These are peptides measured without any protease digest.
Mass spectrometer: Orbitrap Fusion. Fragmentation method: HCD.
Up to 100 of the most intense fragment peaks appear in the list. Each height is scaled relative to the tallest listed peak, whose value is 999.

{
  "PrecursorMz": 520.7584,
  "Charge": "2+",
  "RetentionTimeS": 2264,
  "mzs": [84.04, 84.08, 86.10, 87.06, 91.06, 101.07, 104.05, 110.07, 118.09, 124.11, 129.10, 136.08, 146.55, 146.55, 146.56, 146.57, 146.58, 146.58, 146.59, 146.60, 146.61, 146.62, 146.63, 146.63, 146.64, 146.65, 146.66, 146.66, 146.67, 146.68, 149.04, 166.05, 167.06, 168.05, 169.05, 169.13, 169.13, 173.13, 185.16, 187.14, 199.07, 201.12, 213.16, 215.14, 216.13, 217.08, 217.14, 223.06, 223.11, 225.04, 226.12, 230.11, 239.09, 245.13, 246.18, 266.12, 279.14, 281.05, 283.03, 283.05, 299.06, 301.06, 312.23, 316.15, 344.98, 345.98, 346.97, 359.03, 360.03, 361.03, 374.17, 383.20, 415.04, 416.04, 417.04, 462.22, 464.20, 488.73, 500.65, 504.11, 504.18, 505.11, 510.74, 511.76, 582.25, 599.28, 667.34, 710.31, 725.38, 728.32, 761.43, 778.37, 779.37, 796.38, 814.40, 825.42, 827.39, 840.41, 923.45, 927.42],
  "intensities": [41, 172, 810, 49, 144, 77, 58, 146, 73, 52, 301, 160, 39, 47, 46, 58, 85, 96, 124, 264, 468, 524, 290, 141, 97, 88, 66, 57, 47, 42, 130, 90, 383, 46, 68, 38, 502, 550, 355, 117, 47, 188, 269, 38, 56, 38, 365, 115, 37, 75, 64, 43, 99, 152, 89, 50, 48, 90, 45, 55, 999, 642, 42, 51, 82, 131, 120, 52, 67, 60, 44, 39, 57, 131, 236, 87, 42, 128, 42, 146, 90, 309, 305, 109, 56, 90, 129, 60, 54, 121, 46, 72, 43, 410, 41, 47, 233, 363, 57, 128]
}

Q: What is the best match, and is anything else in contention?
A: LMEGSYNKV, probability 0.95

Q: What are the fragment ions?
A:
| m/z | ion |
|---|---|
| 86.10 | L/I immonium |
| 796.38 | y7+ |
| 217.14 | a2+ |
| 84.08 | K-NH3 immonium |
| 136.08 | Y immonium |
| 245.13 | b2+ |
| 667.34 | y6+ |
| 927.42 | y8+ |
| 246.18 | y2+ |
| 462.22 | b8++ |
| 118.09 | y1+ |
| 778.37 | y7-H2O+ |
| 104.05 | M immonium |
| 87.06 | N immonium |
| 374.17 | b3+ |
| 84.04 | E-H2O immonium |
Likely interfering peptide: VLVESEHQV [z=2] - b2+ 213.16, b3+ 312.23, y3+ 383.20, y5+ 599.28, y6+ 728.32, y7+ 827.39